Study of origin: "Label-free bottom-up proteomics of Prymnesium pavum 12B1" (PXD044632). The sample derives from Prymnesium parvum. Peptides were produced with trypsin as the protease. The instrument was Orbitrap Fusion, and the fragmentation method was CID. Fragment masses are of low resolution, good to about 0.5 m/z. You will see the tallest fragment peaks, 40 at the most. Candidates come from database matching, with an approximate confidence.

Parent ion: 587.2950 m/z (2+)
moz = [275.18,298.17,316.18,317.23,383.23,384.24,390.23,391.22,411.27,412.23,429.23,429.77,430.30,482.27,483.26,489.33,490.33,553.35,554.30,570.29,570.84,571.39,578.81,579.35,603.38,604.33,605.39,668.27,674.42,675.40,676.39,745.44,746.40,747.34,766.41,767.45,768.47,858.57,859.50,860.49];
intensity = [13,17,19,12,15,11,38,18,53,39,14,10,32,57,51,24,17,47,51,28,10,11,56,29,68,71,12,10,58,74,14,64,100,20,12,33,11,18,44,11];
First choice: EWIAANVDQK (99%)
PTMs: none | Molecular formula: C52H80N14O17 | Monoisotopic mass: 1172.5826 Da | Precursor mass error: -6.1 ppm | Share of listed intensity explained: 40% | Backbone bonds with an ion: 7 of 9 | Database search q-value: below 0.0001 | From protein: Triosephosphate isomerase (AB1Y20_020169, A0AB34JWJ5) | Residues: 201-210 | Residues whose order the peaks leave open: E1-W2, Q9-K10
Assignments:
  275.18 y2
  298.17 b2-H2O
  316.18 b2
  390.23 y3
  411.27 b3-H2O
  429.23 b3
  429.77 y8(2+)
  482.27 b4-H2O
  489.33 y4
  553.35 b5-H2O
  603.38 y5
  668.27 b6-NH3
  674.42 y6
  745.44 y7
  766.41 b7-H2O
  858.57 y8